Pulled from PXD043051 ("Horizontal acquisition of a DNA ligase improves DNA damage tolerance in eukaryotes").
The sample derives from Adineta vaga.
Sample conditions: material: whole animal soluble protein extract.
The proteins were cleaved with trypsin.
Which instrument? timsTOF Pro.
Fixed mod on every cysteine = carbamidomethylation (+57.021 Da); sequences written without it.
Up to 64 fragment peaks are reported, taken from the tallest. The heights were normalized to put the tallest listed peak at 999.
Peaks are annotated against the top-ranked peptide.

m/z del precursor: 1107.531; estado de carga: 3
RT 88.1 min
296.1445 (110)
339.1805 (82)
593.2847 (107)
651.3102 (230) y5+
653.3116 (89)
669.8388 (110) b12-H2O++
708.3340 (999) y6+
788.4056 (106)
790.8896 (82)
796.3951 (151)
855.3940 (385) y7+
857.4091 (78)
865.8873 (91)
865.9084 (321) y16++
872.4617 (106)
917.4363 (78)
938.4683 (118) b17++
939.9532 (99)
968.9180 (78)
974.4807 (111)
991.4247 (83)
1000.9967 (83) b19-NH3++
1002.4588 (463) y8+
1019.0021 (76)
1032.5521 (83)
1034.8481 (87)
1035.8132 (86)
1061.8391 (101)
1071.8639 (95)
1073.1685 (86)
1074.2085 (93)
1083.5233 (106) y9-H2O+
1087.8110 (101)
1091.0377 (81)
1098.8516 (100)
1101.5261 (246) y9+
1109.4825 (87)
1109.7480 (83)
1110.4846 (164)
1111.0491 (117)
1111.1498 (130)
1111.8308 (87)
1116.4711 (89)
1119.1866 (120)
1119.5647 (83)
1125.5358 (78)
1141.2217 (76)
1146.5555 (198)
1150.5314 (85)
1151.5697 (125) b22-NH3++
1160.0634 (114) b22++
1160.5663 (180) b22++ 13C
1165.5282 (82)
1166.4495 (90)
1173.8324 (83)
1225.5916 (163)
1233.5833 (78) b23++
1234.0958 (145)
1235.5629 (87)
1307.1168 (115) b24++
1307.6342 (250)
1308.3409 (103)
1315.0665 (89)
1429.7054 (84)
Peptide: ISSLDNELFLHSAYPTSAADSVFFGPDTYR, 0.60 / none of these, 0.40
Precursor neutral mass: 3319.571 Da